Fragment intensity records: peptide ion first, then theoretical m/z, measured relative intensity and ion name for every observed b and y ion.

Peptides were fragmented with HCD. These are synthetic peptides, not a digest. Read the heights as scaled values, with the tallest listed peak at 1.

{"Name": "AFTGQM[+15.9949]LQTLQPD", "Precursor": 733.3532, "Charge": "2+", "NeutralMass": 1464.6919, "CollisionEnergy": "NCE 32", "data": [[231.098,1.00,"y2"],[134.045,0.05,"y1"],[765.360,0.03,"b7"],[652.276,0.03,"b6"],[893.419,0.03,"b8"],[219.113,0.02,"b2"],[1089.525,0.02,"y9"],[994.466,0.02,"b9"],[320.160,0.02,"b3"],[1235.609,0.02,"b11"],[1107.550,0.02,"b10"],[359.156,0.01,"y3"]]}

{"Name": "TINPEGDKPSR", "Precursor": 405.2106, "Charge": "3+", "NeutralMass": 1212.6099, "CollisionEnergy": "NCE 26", "data": [[500.246,1.00,"y9^2"],[443.225,0.99,"y8^2"],[659.347,0.25,"y6"],[359.204,0.18,"y3"],[215.139,0.18,"b2"],[487.299,0.17,"y4"],[788.390,0.13,"y7"],[394.698,0.09,"y7^2"],[885.442,0.07,"y8"],[556.788,0.05,"y10^2"],[330.177,0.04,"y6^2"],[602.326,0.03,"y5"],[175.119,0.02,"y1"],[329.182,0.02,"b3"],[180.106,0.01,"y3^2"],[262.151,0.01,"y2"],[244.153,0.01,"y4^2"]]}

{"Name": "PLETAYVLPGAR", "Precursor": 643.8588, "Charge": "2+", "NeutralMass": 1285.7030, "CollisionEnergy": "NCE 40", "data": [[211.144,1.00,"b2"],[400.230,0.77,"y4"],[1076.573,0.60,"y10"],[775.446,0.59,"y7"],[947.531,0.55,"y9"],[340.187,0.53,"b3"],[175.119,0.49,"y1"],[846.483,0.40,"y8"],[612.383,0.40,"y6"],[513.314,0.36,"y5"],[1189.658,0.23,"y11"],[441.234,0.13,"b4"],[512.271,0.08,"b5"],[303.178,0.04,"y3"],[246.156,0.04,"y2"],[675.335,0.02,"b6"],[774.403,0.02,"b7"]]}

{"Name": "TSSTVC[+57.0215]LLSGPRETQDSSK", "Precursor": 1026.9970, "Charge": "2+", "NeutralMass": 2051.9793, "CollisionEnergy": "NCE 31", "data": [[1191.560,1.00,"y11"],[321.177,0.69,"y3"],[1304.644,0.61,"y12"],[1104.528,0.61,"y10"],[932.957,0.46,"y17^2"],[889.441,0.26,"y16^2"],[436.204,0.24,"y4"],[838.917,0.21,"y15^2"],[1047.506,0.14,"y9"],[1417.728,0.14,"y13"],[234.145,0.13,"y2"],[1732.817,0.13,"b16"],[147.113,0.13,"y1"],[1577.759,0.12,"y14"],[789.383,0.11,"y14^2"],[476.235,0.08,"b5"],[189.087,0.07,"b2"]]}

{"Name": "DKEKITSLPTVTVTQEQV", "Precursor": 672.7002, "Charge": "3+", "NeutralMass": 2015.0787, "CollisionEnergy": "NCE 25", "data": [[885.978,1.00,"b16^2"],[821.457,0.99,"b15^2"],[915.515,0.96,"b8"],[657.369,0.90,"b12^2"],[706.903,0.88,"b13^2"],[246.145,0.87,"y2"],[757.427,0.71,"b14^2"],[606.845,0.57,"b11^2"],[118.086,0.53,"y1"],[950.007,0.53,"b17^2"],[557.311,0.45,"b10^2"],[458.261,0.36,"b8^2"],[604.294,0.31,"y5"],[614.351,0.25,"b5"],[375.187,0.24,"y3"],[715.398,0.21,"b6"],[822.464,0.20,"y15^2"],[1101.579,0.19,"y10"],[804.410,0.19,"y7"],[506.787,0.16,"b9^2"],[802.430,0.13,"b7"],[703.362,0.10,"y6"],[503.246,0.10,"y4"],[1212.683,0.09,"b11"],[1113.615,0.08,"b10"],[244.129,0.08,"b2"],[373.172,0.07,"b3"]]}

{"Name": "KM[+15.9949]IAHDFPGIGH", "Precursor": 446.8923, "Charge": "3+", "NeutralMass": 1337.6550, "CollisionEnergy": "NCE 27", "data": [[356.676,1.00,"b6^2"],[480.257,0.90,"y5"],[156.077,0.41,"y1"],[240.632,0.37,"y5^2"],[430.210,0.31,"b7^2"],[213.098,0.30,"y2"],[299.163,0.21,"b5^2"],[383.204,0.19,"y4"],[627.325,0.11,"y6"],[507.247,0.08,"b9^2"],[605.787,0.08,"y11^2"],[460.259,0.08,"b4"],[712.345,0.07,"b6"],[326.182,0.06,"y3"],[440.209,0.06,"y8^2"],[742.352,0.06,"y7"],[859.413,0.05,"b7"],[592.300,0.05,"b11^2"],[314.166,0.05,"y6^2"],[532.270,0.04,"y10^2"],[475.728,0.04,"y9^2"],[597.318,0.03,"b5"],[478.737,0.02,"b8^2"],[563.789,0.02,"b10^2"],[389.222,0.01,"b3"],[1013.487,0.01,"b9"],[276.138,0.01,"b2"],[195.114,0.01,"b3^2"],[950.448,0.01,"y9"],[879.411,0.01,"y8"]]}

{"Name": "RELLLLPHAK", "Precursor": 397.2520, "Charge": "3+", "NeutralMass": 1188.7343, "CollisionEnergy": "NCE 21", "data": [[452.262,1.00,"y4"],[625.403,0.87,"b5"],[512.319,0.51,"b4"],[399.235,0.21,"b3"],[565.346,0.19,"y5"],[226.634,0.18,"y4^2"],[678.430,0.13,"y6"],[738.487,0.11,"b6"],[486.803,0.09,"b8^2"],[283.176,0.08,"y5^2"],[355.209,0.07,"y3"],[313.205,0.04,"b5^2"],[339.719,0.03,"y6^2"],[147.113,0.02,"y1"],[218.150,0.02,"y2"],[369.747,0.02,"b6^2"],[286.151,0.01,"b2"],[256.663,0.01,"b4^2"]]}

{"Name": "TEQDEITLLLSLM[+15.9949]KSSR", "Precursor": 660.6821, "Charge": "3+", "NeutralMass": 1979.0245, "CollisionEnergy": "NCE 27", "data": [[875.474,1.00,"y15^2"],[811.445,0.47,"y14^2"],[231.098,0.38,"b2"],[632.868,0.28,"y11^2"],[689.410,0.17,"y12^2"],[753.932,0.16,"y13^2"],[824.429,0.10,"y7"],[937.514,0.08,"y8"],[525.802,0.07,"y9^2"],[582.344,0.07,"y10^2"],[939.996,0.05,"y16^2"],[1050.598,0.05,"y9"],[359.156,0.05,"b3"],[469.260,0.05,"y8^2"],[624.313,0.03,"y5"],[412.718,0.03,"y7^2"],[737.397,0.03,"y6"],[1264.729,0.03,"y11"],[349.183,0.03,"y3"],[474.183,0.02,"b4"],[1163.682,0.02,"y10"],[603.226,0.02,"b5"],[477.278,0.02,"y4"],[262.151,0.01,"y2"],[930.441,0.01,"b8"],[175.119,0.01,"y1"],[369.202,0.01,"y6^2"],[716.310,0.01,"b6"],[817.357,0.01,"b7"],[312.660,0.01,"y5^2"],[816.432,0.01,"b14^2"],[1043.526,0.01,"b9"]]}

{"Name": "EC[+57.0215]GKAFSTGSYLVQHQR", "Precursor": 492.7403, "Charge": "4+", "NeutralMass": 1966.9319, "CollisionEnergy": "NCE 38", "data": [[667.363,1.00,"y5"],[568.295,0.87,"y4"],[440.236,0.55,"y3"],[175.119,0.45,"y1"],[780.448,0.45,"y6"],[303.178,0.24,"y2"],[390.727,0.15,"y6^2"],[943.511,0.15,"y7"],[544.286,0.12,"y9^2"],[472.259,0.09,"y7^2"],[1030.543,0.09,"y8"],[1087.564,0.07,"y9"],[334.185,0.07,"y5^2"],[515.775,0.06,"y8^2"],[220.622,0.05,"y3^2"]]}

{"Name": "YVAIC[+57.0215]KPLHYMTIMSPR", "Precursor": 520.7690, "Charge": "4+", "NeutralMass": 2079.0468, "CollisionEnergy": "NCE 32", "data": [[490.244,1.00,"y4"],[359.204,0.48,"y3"],[817.404,0.46,"y13^2"],[704.376,0.39,"y6"],[263.139,0.39,"b2"],[673.341,0.34,"y11^2"],[334.176,0.30,"b3"],[835.416,0.26,"y7"],[603.328,0.24,"y5"],[737.389,0.21,"y12^2"],[998.480,0.20,"y8"],[272.172,0.19,"y2"],[568.273,0.19,"y9^2"],[606.646,0.16,"y15^3"],[175.119,0.15,"y1"],[739.370,0.11,"b12^2"],[623.326,0.10,"b10^2"],[541.794,0.10,"b9^2"],[545.272,0.10,"y13^3"],[1345.676,0.09,"y11"],[639.668,0.07,"y16^3"],[582.967,0.06,"y14^3"],[873.946,0.05,"y14^2"],[447.260,0.05,"b4"],[688.846,0.04,"b11^2"],[1135.539,0.04,"y9"],[795.912,0.02,"b13^2"],[1082.582,0.02,"b9"],[624.815,0.02,"y10^2"],[909.465,0.02,"y15^2"],[245.626,0.02,"y4^2"],[493.249,0.02,"b12^3"],[415.886,0.01,"b10^3"],[136.589,0.01,"y2^2"]]}

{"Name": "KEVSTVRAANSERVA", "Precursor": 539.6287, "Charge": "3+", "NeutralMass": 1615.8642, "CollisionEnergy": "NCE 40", "data": [[744.892,1.00,"y14^2"],[680.371,0.87,"y13^2"],[630.836,0.44,"y12^2"],[817.416,0.09,"y8"],[587.320,0.08,"y11^2"],[746.379,0.06,"y7"],[345.224,0.05,"y3"],[536.797,0.04,"y10^2"],[258.145,0.04,"b2"],[189.123,0.04,"y2"],[675.342,0.03,"y6"],[357.213,0.02,"b3"]]}

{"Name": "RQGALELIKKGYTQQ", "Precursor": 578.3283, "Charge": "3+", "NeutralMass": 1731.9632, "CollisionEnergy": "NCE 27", "data": [[793.954,1.00,"b14^2"],[655.352,0.66,"b6"],[147.076,0.61,"y1"],[768.436,0.45,"b7"],[729.925,0.33,"b13^2"],[526.310,0.25,"b5"],[881.520,0.25,"b8"],[679.401,0.23,"b12^2"],[539.816,0.19,"y9^2"],[852.457,0.18,"y7"],[384.722,0.16,"b7^2"],[413.226,0.16,"b4"],[569.359,0.12,"b10^2"],[724.362,0.12,"y6"],[597.870,0.08,"b11^2"],[328.180,0.08,"b6^2"],[275.135,0.07,"y2"],[965.541,0.06,"y8"],[441.264,0.05,"b8^2"],[483.274,0.05,"y8^2"],[426.732,0.04,"y7^2"],[1009.615,0.04,"b9"],[263.658,0.03,"b5^2"],[1078.625,0.03,"y9"],[376.183,0.03,"y3"],[604.338,0.02,"y10^2"],[596.267,0.02,"y5"],[207.116,0.02,"b4^2"],[342.188,0.02,"b3"]]}